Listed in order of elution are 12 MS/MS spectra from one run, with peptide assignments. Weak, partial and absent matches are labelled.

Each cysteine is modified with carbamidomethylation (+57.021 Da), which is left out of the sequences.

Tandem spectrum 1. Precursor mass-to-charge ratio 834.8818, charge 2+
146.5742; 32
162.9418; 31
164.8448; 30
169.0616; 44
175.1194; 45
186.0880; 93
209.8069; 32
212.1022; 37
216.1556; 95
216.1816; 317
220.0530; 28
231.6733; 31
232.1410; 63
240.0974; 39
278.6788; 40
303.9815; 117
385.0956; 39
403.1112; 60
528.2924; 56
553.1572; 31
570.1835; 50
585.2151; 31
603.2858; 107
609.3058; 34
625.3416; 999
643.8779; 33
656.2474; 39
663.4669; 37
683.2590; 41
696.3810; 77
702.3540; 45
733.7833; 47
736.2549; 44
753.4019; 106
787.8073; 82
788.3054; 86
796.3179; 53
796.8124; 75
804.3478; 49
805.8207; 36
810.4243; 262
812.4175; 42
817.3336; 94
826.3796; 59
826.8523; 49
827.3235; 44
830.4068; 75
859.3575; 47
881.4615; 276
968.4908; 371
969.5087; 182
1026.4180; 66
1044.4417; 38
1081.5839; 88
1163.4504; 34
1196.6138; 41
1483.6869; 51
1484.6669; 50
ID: GQN[Deamidated]GDDLSAGGAPPQQR (good)
Explained peaks: y1 (175.12), y4 (528.29), y5 (625.34), y6 (696.38), y7 (753.40), y8 (810.42), y9 (881.46), y10 (968.49), y11 (1081.58), y12 (1196.61), y15 (1483.69), b2 (186.09), b8 (788.31), b9 (859.36), b12 (1044.44), b2-NH3 (169.06), b6-H2O (570.18), b7-H2O (683.26), b12-H2O (1026.42), p-NH3^2 (826.38), int. N[Deamidated]GDD (403.11)

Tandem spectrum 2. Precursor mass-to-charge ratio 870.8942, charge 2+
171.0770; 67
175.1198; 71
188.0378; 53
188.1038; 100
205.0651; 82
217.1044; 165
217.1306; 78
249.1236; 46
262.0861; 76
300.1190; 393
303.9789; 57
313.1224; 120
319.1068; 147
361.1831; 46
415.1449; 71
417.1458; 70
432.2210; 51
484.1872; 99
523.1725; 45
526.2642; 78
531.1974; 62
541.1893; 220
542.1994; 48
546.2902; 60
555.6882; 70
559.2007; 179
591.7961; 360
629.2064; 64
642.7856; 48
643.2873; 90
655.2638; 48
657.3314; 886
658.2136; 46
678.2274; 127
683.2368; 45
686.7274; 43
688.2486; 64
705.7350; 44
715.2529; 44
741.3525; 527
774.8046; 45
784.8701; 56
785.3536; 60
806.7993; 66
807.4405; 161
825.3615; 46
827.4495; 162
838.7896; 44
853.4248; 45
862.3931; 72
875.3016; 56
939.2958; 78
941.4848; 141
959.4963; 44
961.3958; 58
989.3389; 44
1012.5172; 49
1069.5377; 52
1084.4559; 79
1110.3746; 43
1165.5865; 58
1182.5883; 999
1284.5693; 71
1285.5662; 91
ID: DGSP[Oxidation]GEP[Oxidation]GANGLPGAAGER (fair)
Explained peaks: y1 (175.12), y3 (361.18), y4 (432.22), y7 (657.33), y10 (941.48), y11 (1012.52), y12 (1069.54), y13 (1182.59), y13^2 (591.80), y16^2 (741.35), y17^2 (784.87), b6 (559.20), b12 (1084.46), y12-H2O^2 (526.26), b6-H2O (541.19), int. P[Oxidation]G (171.08), int. P[Oxidation]GE (300.12)

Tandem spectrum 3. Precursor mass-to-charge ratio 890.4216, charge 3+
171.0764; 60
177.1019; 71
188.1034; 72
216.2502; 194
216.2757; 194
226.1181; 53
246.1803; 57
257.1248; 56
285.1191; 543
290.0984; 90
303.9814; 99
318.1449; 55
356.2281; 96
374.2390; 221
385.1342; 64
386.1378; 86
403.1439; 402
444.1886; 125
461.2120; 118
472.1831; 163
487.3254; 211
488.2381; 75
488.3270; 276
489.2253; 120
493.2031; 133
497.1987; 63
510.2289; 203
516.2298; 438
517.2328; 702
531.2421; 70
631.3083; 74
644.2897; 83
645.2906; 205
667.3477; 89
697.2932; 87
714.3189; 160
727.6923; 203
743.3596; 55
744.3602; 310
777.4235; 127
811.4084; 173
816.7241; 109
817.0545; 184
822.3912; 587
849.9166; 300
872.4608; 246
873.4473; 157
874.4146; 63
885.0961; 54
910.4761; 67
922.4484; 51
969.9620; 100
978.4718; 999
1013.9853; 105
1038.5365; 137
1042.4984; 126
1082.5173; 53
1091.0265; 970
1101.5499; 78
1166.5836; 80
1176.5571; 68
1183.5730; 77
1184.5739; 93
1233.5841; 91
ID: GFP[Oxidation]GNPGAP[Oxidation]GSP[Oxidation]GPAGHQGAVGSP[Oxidation]GPAGPR (speculative)
Explained peaks: y7 (667.35), y9 (811.41), y10 (910.48), y12 (1038.54), y13 (1166.58), y19^2 (849.92), y22^2 (978.47), y23^2 (1013.99), y24^2 (1042.50), y25^2 (1091.03), y27^2 (1176.56), y28^3 (822.39), b3 (318.14), b8 (714.32), y22-NH3^2 (969.96), y25-NH3^2 (1082.52), b5-NH3 (472.18), b8-NH3 (697.29), a2 (177.10), int. PGA (226.12), int. QGA (257.12), int. P[Oxidation]GN (285.12), int. P[Oxidation]GNPGA (510.23)

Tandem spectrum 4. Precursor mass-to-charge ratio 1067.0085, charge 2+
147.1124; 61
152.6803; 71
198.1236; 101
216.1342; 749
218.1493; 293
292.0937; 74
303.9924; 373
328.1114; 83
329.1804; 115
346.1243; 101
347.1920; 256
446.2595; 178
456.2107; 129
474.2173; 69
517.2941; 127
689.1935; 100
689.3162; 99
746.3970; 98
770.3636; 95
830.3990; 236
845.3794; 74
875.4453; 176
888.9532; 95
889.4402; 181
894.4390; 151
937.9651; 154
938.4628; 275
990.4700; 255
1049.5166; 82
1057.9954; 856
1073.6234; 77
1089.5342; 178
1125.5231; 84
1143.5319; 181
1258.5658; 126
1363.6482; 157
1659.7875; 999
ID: no peptide assigned

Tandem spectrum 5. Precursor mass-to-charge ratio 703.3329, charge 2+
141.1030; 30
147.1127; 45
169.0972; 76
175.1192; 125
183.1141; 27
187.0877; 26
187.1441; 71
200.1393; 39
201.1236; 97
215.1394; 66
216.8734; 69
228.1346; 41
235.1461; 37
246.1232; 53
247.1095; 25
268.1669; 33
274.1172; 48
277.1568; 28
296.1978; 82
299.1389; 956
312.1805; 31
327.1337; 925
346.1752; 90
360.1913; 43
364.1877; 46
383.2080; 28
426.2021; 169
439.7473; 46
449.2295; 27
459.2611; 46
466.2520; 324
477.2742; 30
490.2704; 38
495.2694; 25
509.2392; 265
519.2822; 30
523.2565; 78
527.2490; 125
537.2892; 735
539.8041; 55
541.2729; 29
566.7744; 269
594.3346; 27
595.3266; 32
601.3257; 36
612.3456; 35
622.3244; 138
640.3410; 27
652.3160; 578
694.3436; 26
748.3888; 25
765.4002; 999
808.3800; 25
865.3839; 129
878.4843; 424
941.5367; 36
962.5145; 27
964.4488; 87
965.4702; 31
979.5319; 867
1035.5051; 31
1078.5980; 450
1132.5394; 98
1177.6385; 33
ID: SWPAVGN[Deamidated]CSSAIR (speculative)
Explained peaks: y1 (175.12), y8 (865.38), y9 (964.45), y11 (1132.54), y11^2 (566.77), b2 (274.12), b5 (541.27), y10-H2O^2 (509.24), a2 (246.12)

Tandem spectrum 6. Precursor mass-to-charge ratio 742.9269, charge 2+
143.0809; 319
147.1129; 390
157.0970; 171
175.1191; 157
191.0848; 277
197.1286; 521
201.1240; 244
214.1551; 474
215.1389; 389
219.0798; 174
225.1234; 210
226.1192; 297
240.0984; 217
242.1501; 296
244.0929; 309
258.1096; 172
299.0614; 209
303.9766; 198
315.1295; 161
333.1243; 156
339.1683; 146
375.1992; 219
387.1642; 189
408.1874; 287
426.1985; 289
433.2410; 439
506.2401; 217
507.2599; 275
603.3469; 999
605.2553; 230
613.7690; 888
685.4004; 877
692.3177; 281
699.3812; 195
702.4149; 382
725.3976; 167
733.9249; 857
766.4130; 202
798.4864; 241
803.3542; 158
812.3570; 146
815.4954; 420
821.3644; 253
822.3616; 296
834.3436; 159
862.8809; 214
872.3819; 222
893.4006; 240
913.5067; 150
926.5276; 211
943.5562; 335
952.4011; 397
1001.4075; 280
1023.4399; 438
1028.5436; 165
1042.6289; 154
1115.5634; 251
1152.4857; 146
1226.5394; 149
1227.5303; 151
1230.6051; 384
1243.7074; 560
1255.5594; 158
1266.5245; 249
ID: QLGGSVQLVGIGTQK (fair)
Explained peaks: y1 (147.11), y4 (433.24), y6 (603.35), y7 (702.41), y8 (815.50), y9 (943.56), y10 (1042.63), y13 (1243.71), b2 (242.15), y9-NH3 (926.53), b2-NH3 (225.12), b4-NH3 (339.17), b5-NH3 (426.20), b8-NH3 (766.41), a2 (214.16), p-H2O^2 (733.92)

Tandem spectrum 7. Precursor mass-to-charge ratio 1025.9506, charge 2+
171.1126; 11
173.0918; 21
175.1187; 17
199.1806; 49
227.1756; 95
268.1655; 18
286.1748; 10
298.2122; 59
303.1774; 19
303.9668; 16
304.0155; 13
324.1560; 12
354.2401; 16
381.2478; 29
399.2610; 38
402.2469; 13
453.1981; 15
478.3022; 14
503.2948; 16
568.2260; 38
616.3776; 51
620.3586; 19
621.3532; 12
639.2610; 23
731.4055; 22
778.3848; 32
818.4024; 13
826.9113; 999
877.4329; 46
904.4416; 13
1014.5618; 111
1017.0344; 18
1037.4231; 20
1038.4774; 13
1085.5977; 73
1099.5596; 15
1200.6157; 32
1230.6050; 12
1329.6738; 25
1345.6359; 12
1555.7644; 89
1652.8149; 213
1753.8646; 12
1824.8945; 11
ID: VTMNDEDM[Oxidation]DTYVFAVGAR as its M+1 isotope (tentative) / VTM[Oxidation]NDEDMDTYVFAVGAR as its M+1 isotope (speculative)
Localization is not certain.
Explained peaks for the leading candidate: y1 (175.12), y3 (303.18), y4 (402.25), y6 (620.36)

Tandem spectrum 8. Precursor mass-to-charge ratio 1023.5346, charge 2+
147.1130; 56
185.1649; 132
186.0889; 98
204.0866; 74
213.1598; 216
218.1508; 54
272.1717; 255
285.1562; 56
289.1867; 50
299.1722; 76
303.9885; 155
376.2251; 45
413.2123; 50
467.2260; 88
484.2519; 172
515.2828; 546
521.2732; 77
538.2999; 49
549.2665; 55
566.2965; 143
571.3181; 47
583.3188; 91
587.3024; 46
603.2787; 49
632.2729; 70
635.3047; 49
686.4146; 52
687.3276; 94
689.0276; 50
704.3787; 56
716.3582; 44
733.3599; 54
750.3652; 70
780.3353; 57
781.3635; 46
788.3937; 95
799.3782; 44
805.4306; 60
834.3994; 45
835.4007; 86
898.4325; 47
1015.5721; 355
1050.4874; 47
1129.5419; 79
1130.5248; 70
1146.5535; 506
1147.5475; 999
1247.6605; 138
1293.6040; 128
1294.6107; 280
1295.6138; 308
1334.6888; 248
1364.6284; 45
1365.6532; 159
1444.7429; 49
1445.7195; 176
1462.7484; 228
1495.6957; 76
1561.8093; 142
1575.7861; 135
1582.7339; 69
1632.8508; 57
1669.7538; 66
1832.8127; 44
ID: ANLNAVQSTMPLTSEEVLK as its M+1 isotope (firm)
Explained peaks: y1 (147.11), y6 (704.38), y7 (805.43), y9 (1015.57), y11 (1247.66), y12 (1334.69), y13 (1462.75), y14 (1561.81), y15 (1632.85), b2 (186.09), b3 (299.17), b4 (413.21), b5 (484.25), b6 (583.32), y7-NH3 (788.39), y13-H2O (1444.74), y13-NH3 (1445.72), b5-NH3 (467.23), b6-NH3 (566.30), b16-NH3 (1669.75), int. NAV (285.16)

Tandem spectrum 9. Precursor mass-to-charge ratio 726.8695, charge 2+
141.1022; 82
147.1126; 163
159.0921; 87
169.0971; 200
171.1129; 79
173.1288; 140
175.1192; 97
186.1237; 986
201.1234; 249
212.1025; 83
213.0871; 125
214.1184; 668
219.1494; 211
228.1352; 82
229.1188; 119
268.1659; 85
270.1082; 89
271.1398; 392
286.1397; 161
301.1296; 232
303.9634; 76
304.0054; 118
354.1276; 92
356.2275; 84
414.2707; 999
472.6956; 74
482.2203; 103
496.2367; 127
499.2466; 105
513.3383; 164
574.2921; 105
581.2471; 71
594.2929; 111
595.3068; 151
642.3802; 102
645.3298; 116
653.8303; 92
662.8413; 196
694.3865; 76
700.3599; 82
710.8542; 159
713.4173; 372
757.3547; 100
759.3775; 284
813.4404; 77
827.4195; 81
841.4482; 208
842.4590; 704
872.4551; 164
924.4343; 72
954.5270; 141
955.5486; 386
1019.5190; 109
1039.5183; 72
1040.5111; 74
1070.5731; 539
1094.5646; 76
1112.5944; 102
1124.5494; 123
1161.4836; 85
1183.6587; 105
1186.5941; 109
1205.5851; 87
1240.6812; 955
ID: AGPN[Deamidated]GTLFVVDAYK (good)
Explained peaks: y1 (147.11), y4 (496.24), y5 (595.31), y7 (841.45), y8 (954.53), y10 (1112.59), y12^2 (662.84), y12-H2O^2 (653.83), b7-H2O (594.29)

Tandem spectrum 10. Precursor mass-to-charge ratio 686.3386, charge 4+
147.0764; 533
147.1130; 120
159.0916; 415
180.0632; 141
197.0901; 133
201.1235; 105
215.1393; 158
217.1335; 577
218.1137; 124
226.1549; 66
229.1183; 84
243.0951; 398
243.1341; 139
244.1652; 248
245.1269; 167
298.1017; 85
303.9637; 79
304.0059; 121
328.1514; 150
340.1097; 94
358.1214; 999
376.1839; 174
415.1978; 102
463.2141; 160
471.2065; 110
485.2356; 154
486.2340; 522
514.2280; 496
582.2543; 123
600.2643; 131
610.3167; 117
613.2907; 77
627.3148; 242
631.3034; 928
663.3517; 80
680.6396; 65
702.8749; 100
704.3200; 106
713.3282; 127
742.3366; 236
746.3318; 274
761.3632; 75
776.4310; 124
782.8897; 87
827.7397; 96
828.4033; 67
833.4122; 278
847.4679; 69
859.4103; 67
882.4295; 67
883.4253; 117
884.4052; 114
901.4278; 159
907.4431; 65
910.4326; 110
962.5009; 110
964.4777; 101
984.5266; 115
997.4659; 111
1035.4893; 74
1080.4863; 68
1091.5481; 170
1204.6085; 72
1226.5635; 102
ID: PFPINHGETSDETLLEDAIEVCKK (good)
Explained peaks: y1 (147.11), y5 (663.35), y6 (776.43), y7 (847.47), y8 (962.50), y9 (1091.55), y10 (1204.61), y22^3 (833.41), y23^3 (882.43), b2 (245.13), b13^2 (713.33), b13-H2O^2 (704.32), a2 (217.13)

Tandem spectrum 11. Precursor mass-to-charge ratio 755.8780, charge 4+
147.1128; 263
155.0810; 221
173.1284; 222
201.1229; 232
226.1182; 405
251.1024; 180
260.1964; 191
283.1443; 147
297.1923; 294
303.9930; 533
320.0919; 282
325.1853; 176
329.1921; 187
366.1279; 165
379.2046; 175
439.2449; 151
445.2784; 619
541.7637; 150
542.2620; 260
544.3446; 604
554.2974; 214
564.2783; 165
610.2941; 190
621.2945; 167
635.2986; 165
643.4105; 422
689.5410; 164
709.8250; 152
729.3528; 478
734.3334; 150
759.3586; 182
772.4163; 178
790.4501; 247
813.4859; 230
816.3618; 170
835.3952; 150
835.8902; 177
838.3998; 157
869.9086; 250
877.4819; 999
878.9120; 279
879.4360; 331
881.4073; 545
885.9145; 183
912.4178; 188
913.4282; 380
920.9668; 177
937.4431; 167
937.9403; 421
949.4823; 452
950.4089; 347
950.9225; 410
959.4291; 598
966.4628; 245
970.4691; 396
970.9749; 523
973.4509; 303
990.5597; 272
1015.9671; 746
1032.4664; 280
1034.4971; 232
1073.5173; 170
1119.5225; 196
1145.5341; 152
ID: IQHSITAQDHQ[Deamidated]PTPDSCIISM[Oxidation]VVGQLK (speculative) / IQHSITAQ[Deamidated]DHQPTPDSCIISM[Oxidation]VVGQLK (speculative) / IQHSITAQDHQPTPDSCIISM[Oxidation]VVGQLK as its M+1 isotope (speculative) / IQ[Deamidated]HSITAQDHQPTPDSCIISM[Oxidation]VVGQLK (speculative)
Explained peaks for the leading candidate: y1 (147.11), y2 (260.20), y4 (445.28), y5 (544.34), y6 (643.41), y7 (790.45), y8 (877.48), y8^2 (439.24), y9 (990.56), b3 (379.20), b15^2 (835.89), b17^2 (959.43), b18^2 (1015.97), y8-CH4SO (813.49), b17-H2O^2 (950.41)

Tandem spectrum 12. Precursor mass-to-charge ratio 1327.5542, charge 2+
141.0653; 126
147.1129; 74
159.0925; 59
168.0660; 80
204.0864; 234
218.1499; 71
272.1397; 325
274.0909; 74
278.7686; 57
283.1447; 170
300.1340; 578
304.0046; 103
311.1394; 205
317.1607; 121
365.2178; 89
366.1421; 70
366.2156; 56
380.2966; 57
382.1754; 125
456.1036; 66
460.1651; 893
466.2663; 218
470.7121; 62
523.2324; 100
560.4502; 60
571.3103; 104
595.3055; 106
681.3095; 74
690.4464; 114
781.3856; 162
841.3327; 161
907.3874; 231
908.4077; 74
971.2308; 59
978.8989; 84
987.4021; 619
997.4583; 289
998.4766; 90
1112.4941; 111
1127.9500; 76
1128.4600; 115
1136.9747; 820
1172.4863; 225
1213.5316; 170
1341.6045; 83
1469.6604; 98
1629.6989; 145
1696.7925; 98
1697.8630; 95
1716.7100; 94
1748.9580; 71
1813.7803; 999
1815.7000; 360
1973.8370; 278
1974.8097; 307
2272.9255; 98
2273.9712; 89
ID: FYAP[Oxidation]WCPSCQQTDSEWETFAK (tentative) / FYAPW[Oxidation]CPSCQQTDSEWETFAK (speculative)
Localization is not certain.
Explained peaks for the leading candidate: y1 (147.11), y2 (218.15), y3 (365.22), y4 (466.27), y5 (595.31), y6 (781.39), y8 (997.46), y9 (1112.49), y10 (1213.53), y11 (1341.60), y12 (1469.66), y13 (1629.70), y14 (1716.71), y15 (1813.78), y15^2 (907.39), y16 (1973.84), y16^2 (987.40), y18 (2272.93), y18^2 (1136.97), y19^2 (1172.49), b2 (311.14), b3 (382.18), b5 (681.31), b6 (841.33), y16-NH3^2 (978.90), y18-H2O^2 (1127.95), y18-NH3^2 (1128.46), a2 (283.14), int. P[Oxidation]W-CO (272.14), int. P[Oxidation]W (300.13), int. P[Oxidation]WC (460.17), immonium W (159.09)

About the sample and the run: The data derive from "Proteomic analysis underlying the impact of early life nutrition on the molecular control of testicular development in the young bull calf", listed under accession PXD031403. The biological material was derived from Bos taurus. Experimental condition: material: testes parenchyma. Digestion of the proteins employed trypsin. These are HCD spectra acquired on Q Exactive.